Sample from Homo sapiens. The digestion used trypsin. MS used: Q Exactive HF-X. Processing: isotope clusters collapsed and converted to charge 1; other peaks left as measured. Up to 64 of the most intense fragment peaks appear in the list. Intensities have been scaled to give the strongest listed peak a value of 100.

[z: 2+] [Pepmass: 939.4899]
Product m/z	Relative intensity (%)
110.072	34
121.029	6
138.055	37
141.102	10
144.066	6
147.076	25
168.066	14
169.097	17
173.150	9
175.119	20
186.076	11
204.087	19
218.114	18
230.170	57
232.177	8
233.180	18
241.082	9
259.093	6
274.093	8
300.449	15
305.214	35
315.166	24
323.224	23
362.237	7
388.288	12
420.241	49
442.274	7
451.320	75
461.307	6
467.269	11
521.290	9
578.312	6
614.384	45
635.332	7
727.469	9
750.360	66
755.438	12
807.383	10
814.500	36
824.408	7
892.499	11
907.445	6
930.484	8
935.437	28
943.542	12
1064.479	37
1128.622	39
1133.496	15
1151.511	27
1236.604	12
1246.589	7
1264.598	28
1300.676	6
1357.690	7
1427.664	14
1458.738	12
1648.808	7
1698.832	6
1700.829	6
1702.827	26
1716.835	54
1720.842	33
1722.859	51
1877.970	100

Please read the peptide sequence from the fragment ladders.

Charge 2+ and m/z 939.4899 put the neutral mass of the precursor at 1876.965 Da.

In the y series, reading runs from the C-terminus and begins at water plus a proton (19.018):
y1 451.320: +432.302 = K(+304.21)
y2 614.384: +163.064 = Y
y3 727.469: +113.085 = L/I
y4 814.500: +87.031 = S
y5 943.542: +129.042 = E
y7 1128.622: +185.080 = a gap consistent with A + N, or G + Q
y9 1300.676: +172.054 = a gap consistent with D + G
y10 1357.690: +57.014 = G
y11 1458.738: +101.048 = T
Final y -> MH+: 419.23 = D with the terminal +304.21

b-ion series, N-terminus onward, starting at 1.007 (a proton):
b1 420.241: +419.234 = D with the terminal +304.21
b2 521.290: +101.049 = T
b3 578.312: +57.022 = G
b4 635.332: +57.020 = G
b5 750.360: +115.028 = D
b6 807.383: +57.023 = G
b7 935.437: +128.054 = Q
b8 1064.479: +129.042 = E
b9 1151.511: +87.032 = S
b10 1264.598: +113.087 = L/I
b11 1427.664: +163.066 = Y
Remaining mass between the last b ion and MH+ - H2O: 432.30 = K(+304.21)

Matched peptide: (+304.21)-DTGGDGQESLYK(+304.21). Calculated mass: 1876.966 Da. Telling L from I takes more than these masses.

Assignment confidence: confident
Fragment assignments: tag ion (305.21), b1 (420.24), y1 (451.32), b2 (521.29), b3 (578.31), y2 (614.38), b4 (635.33), y3 (727.47), b5 (750.36), b6 (807.38), y4 (814.50), a7 (907.45), prec-18(2+) (930.48), b7 (935.44), y5 (943.54), b8 (1064.48), y7 (1128.62), b9-18 (1133.50), b9 (1151.51), a10 (1236.60), b10-18 (1246.59), b10 (1264.60), y9 (1300.68), y10 (1357.69), b11 (1427.66), y11 (1458.74), prec (1877.97)